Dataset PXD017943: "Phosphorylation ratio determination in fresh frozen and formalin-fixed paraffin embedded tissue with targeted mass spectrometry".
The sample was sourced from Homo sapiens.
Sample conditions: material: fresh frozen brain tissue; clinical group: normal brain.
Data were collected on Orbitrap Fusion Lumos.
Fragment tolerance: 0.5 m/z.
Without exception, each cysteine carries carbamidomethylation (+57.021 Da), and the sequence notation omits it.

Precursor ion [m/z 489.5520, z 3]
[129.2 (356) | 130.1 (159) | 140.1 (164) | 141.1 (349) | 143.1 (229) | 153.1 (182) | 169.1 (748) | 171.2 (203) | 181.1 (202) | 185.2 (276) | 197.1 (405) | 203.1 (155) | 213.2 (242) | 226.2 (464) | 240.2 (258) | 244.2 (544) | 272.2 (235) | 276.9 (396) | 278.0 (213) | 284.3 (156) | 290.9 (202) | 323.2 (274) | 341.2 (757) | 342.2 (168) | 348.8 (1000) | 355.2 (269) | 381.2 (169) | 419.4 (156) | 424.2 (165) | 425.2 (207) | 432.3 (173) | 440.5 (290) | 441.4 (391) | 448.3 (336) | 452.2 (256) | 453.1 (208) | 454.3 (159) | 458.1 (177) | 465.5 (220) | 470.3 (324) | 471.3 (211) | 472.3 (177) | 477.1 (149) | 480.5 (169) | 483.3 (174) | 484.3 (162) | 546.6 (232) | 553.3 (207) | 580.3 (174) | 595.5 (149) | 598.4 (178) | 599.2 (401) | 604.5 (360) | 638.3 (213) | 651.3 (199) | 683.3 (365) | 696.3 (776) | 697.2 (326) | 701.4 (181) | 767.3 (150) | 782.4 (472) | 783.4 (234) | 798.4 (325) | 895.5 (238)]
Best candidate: unassigned
Observed mass: 1465.634 Da